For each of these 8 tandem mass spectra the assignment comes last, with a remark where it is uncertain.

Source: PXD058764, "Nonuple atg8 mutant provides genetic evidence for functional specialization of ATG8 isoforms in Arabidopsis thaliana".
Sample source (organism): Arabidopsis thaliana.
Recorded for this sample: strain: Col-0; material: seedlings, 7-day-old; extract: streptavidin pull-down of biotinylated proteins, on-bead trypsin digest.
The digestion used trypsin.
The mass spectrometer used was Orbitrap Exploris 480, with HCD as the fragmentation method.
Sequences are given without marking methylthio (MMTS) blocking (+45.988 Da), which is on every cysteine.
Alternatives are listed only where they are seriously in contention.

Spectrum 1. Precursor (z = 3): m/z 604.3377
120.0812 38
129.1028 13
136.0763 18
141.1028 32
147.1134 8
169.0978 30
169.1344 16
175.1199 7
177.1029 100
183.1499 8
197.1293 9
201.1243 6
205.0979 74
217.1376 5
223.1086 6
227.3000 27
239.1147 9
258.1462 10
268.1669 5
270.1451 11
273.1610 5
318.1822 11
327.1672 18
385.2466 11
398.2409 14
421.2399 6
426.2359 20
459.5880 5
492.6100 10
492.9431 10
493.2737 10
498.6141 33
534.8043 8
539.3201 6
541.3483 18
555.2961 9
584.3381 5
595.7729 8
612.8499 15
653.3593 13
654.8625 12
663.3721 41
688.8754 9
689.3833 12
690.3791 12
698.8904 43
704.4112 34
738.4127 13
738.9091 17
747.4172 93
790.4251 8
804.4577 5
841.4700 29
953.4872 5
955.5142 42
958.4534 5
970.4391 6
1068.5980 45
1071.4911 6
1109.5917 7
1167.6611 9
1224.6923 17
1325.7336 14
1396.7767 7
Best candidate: GFLPATGVLNHYRPVAV, probability 0.99
Bond coverage: 12 of 16
Order taken from the database: G1-F2, P14-V17
Fragment assignments: imm F at 120.0812, imm Y at 136.0763, internal PA-CO at 141.1028, internal PA at 169.0978, internal PV-CO at 169.1344, a2 at 177.1029, internal PV at 197.1293, b2 at 205.0979, internal TGV at 258.1462, internal PVA at 268.1669, internal PAT at 270.1451, b3 at 318.1822, internal PATG at 327.1672, y4 at 385.2466, y7²⁺ at 421.2399, internal PATGV at 426.2359, y14³⁺ at 498.6141, y9²⁺ at 534.8043, internal PATGVL at 539.3201, y5 at 541.3483, y10²⁺ at 584.3381, y11²⁺ at 612.8499, y12-NH3²⁺ at 654.8625, y12²⁺ at 663.3721, y13-NH3²⁺ at 690.3791, y13²⁺ at 698.8904, y6 at 704.4112, y14-H2O²⁺ at 738.4127, y14-NH3²⁺ at 738.9091, y14²⁺ at 747.4172, y7 at 841.4700, y8 at 955.5142, y9 at 1068.5980, y10 at 1167.6611, y11 at 1224.6923, y12 at 1325.7336, y13 at 1396.7767

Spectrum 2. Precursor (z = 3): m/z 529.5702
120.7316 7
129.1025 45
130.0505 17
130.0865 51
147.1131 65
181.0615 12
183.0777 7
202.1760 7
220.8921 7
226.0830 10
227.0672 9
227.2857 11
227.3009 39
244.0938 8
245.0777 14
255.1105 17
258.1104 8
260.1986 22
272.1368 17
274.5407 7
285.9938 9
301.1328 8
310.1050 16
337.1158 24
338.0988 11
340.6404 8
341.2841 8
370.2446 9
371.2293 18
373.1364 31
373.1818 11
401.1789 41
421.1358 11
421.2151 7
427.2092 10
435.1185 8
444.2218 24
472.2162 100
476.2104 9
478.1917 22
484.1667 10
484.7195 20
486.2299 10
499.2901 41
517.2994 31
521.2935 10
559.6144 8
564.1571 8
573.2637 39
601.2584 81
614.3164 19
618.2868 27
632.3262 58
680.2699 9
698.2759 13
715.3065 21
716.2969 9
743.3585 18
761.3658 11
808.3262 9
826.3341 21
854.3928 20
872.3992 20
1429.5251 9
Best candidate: DREAENQ(-17.03)EDEQIK, probability 0.55; DREAEN(-17.03)QEDEQIK, probability 0.20
Positional isomers that this scan does not fully resolve.
Fragment assignments (top candidate): y1-H2O at 129.1025, y1-NH3 at 130.0865, y1 at 147.1131, internal NQ(-17.03) at 226.0830, internal ED-H2O at 227.0672, internal EN at 244.0938, internal ED at 245.0777, b2-NH3 at 255.1105, internal EQ at 258.1104, y2 at 260.1986, b2 at 272.1368, b5²⁺ at 301.1328, y3-H2O at 370.2446, y3-NH3 at 371.2293, internal DEQ at 373.1364, a3 at 373.1818, b3 at 401.1789, a4 at 444.2218, b4 at 472.2162, b8²⁺ at 478.1917, internal ENQ(-17.03)E at 484.1667, y8-H2O²⁺ at 484.7195, internal REAE at 486.2299, y4-H2O at 499.2901, y4 at 517.2994, a5 at 573.2637, b5 at 601.2584, y5-H2O at 614.3164, y5 at 632.3262, b6-NH3 at 698.2759, b6 at 715.3065, y6-H2O at 743.3585, y6 at 761.3658, b7-H2O at 808.3262, b7 at 826.3341, y7-H2O at 854.3928, y7 at 872.3992

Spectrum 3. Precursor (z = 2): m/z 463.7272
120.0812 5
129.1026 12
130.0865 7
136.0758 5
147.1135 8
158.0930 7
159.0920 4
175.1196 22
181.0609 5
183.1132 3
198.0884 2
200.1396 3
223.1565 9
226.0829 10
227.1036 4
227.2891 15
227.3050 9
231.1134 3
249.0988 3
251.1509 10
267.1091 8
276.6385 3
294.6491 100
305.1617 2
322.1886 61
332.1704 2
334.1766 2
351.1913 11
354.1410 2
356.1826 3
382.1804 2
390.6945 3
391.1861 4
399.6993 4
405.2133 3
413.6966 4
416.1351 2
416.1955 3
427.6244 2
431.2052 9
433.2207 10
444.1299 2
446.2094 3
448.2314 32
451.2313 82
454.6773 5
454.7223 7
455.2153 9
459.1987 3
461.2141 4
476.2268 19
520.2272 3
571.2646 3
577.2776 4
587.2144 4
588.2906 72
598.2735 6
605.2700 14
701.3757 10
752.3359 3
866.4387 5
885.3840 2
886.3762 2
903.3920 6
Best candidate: (-18.01)-ENLHEFR, probability 0.75
Fragment assignments: imm F at 120.0812, y1-NH3 at 158.0930, y1 at 175.1196, a2 at 198.0884, internal LH-CO at 223.1565, b2 at 226.0829, internal HE-H2O at 249.0988, internal LH at 251.1509, internal HE at 267.1091, y4²⁺ at 294.6491, y2-NH3 at 305.1617, y2 at 322.1886, y5²⁺ at 351.1913, y6-NH3²⁺ at 399.6993, y3-H2O at 433.2207, a4 at 448.2314, y3 at 451.2313, p-H2O²⁺ at 454.7223, p-NH3²⁺ at 455.2153, b4-NH3 at 459.1987, b4 at 476.2268, y4-NH3 at 571.2646, a5 at 577.2776, y4 at 588.2906, b5 at 605.2700, y5 at 701.3757, b6 at 752.3359

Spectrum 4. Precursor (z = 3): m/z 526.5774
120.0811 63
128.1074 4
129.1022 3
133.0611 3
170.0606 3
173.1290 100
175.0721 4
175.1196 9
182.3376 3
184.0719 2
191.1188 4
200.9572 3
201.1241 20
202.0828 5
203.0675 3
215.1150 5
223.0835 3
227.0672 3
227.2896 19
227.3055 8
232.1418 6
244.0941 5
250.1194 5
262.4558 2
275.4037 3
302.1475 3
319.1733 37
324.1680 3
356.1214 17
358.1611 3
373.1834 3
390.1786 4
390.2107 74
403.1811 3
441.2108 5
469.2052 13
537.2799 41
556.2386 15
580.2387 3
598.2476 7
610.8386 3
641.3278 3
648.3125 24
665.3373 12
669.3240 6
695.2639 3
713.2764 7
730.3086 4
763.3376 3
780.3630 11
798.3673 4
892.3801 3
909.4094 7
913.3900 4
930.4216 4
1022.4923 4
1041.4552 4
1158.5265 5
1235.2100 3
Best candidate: SLDSH(+15.99)IEDQFASGR, probability 0.90
Bond coverage: 11 of 13
Order taken from the database: S1-L2, D3-S4
Fragment assignments: imm F at 120.0811, a2 at 173.1290, internal DS-CO at 175.0721, y1 at 175.1196, b2 at 201.1241, internal DS at 203.0675, y2-NH3 at 215.1150, y2 at 232.1418, internal DQ at 244.0941, y3-NH3 at 302.1475, y3 at 319.1733, y6-H2O²⁺ at 324.1680, internal DSH(+15.99) at 356.1214, internal IED at 358.1611, y4-NH3 at 373.1834, y4 at 390.2107, b4 at 403.1811, internal LDSH(+15.99) at 469.2052, y5 at 537.2799, b5 at 556.2386, a6 at 641.3278, y6-NH3 at 648.3125, y6 at 665.3373, b6 at 669.3240, y7-NH3 at 763.3376, y7 at 780.3630, b7 at 798.3673, y8-NH3 at 892.3801, y8 at 909.4094, b8 at 913.3900, y9 at 1022.4923, b9 at 1041.4552, y10-NH3 at 1158.5265

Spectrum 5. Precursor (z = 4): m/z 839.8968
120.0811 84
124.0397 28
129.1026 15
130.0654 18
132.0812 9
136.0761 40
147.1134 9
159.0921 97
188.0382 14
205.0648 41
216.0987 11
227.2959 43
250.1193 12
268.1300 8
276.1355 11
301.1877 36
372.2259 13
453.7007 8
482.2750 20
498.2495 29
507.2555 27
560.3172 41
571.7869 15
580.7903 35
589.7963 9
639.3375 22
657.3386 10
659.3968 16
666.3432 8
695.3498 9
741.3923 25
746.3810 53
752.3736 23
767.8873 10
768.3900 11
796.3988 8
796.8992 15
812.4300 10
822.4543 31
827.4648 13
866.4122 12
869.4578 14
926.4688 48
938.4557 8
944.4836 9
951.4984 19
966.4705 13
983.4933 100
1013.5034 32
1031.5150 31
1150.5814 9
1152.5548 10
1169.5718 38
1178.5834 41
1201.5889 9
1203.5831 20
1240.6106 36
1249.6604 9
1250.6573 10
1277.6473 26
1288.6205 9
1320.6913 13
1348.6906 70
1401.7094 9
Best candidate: GM(+15.99)VDSVFQAPM(+15.99)GTGTHHAVLSSYEYVSQGLR, probability 0.20; GM(+15.99)VDSVFQAPMGTGTHH(+15.99)AVLSSYEYVSQGLR, probability 0.10; GM(+15.99)VDSVFQAPMGTGTH(+15.99)HAVLSSYEYVSQGLR, probability 0.10
Positional isomers that this scan does not fully resolve.
Fragment assignments (top candidate): imm F at 120.0811, imm Y at 136.0761, b2 at 205.0648, internal GTG at 216.0987, a3 at 276.1355, y5 at 560.3172, y7 at 822.4543, y8 at 951.4984, y10 at 1201.5889, y22²⁺ at 1203.5831, y11 at 1288.6205, y12 at 1401.7094

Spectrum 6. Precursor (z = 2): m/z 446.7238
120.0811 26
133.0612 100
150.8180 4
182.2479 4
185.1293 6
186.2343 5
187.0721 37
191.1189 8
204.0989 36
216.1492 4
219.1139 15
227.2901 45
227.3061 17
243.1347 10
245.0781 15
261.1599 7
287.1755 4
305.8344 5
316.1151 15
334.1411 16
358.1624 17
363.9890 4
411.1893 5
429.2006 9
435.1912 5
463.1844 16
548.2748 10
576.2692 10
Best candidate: FADELIAN, probability 0.99
Bond coverage: 6 of 7
Order taken from the database: F1-A2
Fragment assignments: imm F at 120.0811, y1 at 133.0612, internal IA at 185.1293, y2-NH3 at 187.0721, a2 at 191.1189, y2 at 204.0989, b2 at 219.1139, internal EL at 243.1347, internal DE at 245.0781, internal ADE at 316.1151, b3 at 334.1411, internal DEL at 358.1624, internal ADEL at 429.2006, a4 at 435.1912, b4 at 463.1844, a5 at 548.2748, b5 at 576.2692

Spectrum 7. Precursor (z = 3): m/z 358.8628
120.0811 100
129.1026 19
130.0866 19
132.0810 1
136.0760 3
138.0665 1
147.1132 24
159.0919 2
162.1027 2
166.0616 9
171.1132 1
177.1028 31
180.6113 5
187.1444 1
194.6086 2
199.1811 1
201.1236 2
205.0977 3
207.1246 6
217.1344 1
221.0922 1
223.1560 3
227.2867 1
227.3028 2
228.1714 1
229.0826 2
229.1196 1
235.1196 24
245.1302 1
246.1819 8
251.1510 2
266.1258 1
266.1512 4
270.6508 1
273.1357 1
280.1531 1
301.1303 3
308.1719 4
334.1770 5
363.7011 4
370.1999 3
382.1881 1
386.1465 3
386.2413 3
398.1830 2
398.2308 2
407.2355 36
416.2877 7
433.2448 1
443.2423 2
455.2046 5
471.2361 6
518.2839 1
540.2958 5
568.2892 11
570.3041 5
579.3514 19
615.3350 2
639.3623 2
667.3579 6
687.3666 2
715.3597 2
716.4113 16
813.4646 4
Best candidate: GGFPHYGIVK, probability 0.99
Bond coverage: 6 of 9
Order taken from the database: G1-F3, G7-I8
Fragment assignments: imm F at 120.0811, y1-H2O at 129.1026, y1-NH3 at 130.0866, imm Y at 136.0760, y1 at 147.1132, internal GI at 171.1132, internal GF-CO at 177.1028, internal GF at 205.0977, internal PH-CO at 207.1246, internal FP-CO at 217.1344, internal YG at 221.0922, y2-H2O at 228.1714, internal PH at 235.1196, internal FP at 245.1302, y2 at 246.1819, internal HY-CO at 273.1357, internal HY at 301.1303, internal YGI at 334.1770, internal FPH at 382.1881, internal PHY at 398.1830, y7²⁺ at 407.2355, y4 at 416.2877, internal YGIV at 433.2448, internal PHYG at 455.2046, internal HYGI at 471.2361, internal PHYGI at 568.2892, y5 at 579.3514, internal PHYGIV at 667.3579, y6 at 716.4113, y7 at 813.4646

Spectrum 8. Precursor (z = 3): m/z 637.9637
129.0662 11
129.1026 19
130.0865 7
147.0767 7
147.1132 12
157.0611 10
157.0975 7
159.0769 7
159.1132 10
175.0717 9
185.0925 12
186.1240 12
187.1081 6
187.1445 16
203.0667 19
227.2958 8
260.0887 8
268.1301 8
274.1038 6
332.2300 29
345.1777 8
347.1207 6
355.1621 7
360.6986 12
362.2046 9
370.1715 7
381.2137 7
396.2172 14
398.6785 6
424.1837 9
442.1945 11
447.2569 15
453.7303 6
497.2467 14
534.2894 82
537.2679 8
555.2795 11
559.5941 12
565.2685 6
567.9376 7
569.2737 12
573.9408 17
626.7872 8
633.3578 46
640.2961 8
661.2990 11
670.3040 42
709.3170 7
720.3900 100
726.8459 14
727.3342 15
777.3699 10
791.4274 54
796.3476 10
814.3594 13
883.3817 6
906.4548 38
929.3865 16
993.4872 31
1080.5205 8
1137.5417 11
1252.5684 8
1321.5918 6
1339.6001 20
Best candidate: SST(-18.01)TTISDGSSDASVSDGKK, probability 0.35; SSTT(-18.01)TISDGSSDASVSDGKK, probability 0.35; S(-18.01)STTTISDGSSDASVSDGKK, probability 0.05; SS(-18.01)TTTISDGSSDASVSDGKK, probability 0.05
Positional isomers that this scan does not fully resolve.
Fragment assignments (top candidate): y1-H2O at 129.1026, y1-NH3 at 130.0865, a2 at 147.0767, y1 at 147.1132, b2-H2O at 157.0611, internal T(-18.01)T-CO at 157.0975, internal AS at 159.0769, internal SV-CO at 159.1132, b2 at 175.0717, internal T(-18.01)T at 185.0925, internal GK at 186.1240, internal SV at 187.1081, internal SD at 203.0667, internal SDG at 260.0887, internal SDA at 274.1038, y3 at 332.2300, internal ASVS at 345.1777, internal SDGS at 347.1207, y7²⁺ at 360.6986, y8²⁺ at 396.2172, b5-H2O at 442.1945, y4 at 447.2569, y9²⁺ at 453.7303, y10²⁺ at 497.2467, y5 at 534.2894, b6-H2O at 555.2795, y12²⁺ at 569.2737, y13²⁺ at 626.7872, y6 at 633.3578, y14-H2O²⁺ at 661.2990, y14²⁺ at 670.3040, y7 at 720.3900, y15²⁺ at 726.8459, y16²⁺ at 777.3699, y8 at 791.4274, b9-H2O at 814.3594, y9 at 906.4548, y10 at 993.4872, y11 at 1080.5205, y12 at 1137.5417, y13 at 1252.5684, y14-H2O at 1321.5918, y14 at 1339.6001